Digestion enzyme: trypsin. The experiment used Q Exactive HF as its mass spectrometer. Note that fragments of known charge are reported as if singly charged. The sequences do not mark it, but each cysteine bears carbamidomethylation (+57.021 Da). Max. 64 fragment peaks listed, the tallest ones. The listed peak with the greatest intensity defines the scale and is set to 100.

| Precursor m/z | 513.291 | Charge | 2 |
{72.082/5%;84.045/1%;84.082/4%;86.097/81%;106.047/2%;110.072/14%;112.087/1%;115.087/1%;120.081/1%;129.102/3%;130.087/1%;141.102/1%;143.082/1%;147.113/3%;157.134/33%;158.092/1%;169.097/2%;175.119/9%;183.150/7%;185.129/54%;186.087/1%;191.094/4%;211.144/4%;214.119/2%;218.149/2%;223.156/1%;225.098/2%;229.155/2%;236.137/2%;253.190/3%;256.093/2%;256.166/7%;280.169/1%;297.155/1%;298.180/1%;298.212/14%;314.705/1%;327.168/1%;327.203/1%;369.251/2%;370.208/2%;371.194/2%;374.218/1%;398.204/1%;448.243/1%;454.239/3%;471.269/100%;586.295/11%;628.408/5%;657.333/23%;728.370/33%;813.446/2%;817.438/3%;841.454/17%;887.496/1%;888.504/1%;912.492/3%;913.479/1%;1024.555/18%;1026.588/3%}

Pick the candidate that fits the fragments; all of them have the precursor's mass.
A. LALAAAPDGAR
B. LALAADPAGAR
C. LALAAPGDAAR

B fits best. The b and y ions that match come to 9 for A, 12 for B and 9 for C.

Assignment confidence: 99%
Interpreted peaks: y5 (471.269), imm(L/I) (86.097), b2 (185.129), a2 (157.134), y8 (728.370), y7 (657.333), y9 (841.454), b3 (298.212), y6 (586.295), y1 (175.119), internal-ALA (256.166), y10 (912.492), y5-17 (454.239), internal-LAAD (371.194), y5^2+ (236.137), b4 (369.251), internal-PA (169.097), internal-ALAA (327.203), imm(R-17) (112.087), internal-AA (143.082), internal-PAGA (297.155), internal-PA-28 (141.102), y1-17 (158.092), y4 (374.218), internal-AA-28 (115.087)